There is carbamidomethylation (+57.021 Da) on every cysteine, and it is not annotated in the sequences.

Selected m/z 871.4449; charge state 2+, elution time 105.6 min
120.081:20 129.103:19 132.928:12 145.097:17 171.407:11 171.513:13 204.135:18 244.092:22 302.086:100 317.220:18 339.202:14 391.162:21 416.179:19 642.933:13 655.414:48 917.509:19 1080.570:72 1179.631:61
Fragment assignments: 120.081 [Imm-F]; 129.103 [y(1)-H2O]; 145.097 [a(2)]; 204.135 [y(2)]; 244.092 [internal NE]; 317.220 [y(3)]; 339.202 [internal PIQ]; 391.162 [internal NEF]; 416.179 [b(4)]; 655.414 [y(6)]; 917.509 [y(8)]; 1080.570 [y(9)]; 1179.631 [y(10)]
Sequences that fit: {"TANEFVYDFPIQLGK": "confident, 99%"}
Modifications: none
Formula: C82H120N18O24
Calculated mass: 1740.8723 Da
Precursor error: +1.7 ppm
Bonds covered: 7 of 14
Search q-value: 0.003
Protein match: Phosphosugar isomerase (BSQ50_11575, A0A3Q8CI18)
Position in protein: 40-54
Organism: Liquorilactobacillus nagelii
Specificity: one end was not made by the enzyme
Order not fixed by the main ion series: T1-E4, D8-F9, P10-Q12, G14-K15

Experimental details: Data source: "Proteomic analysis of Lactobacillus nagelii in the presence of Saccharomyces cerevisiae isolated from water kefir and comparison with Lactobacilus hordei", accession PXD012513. enzyme=trypsin. Measured on Q Exactive HF (HCD).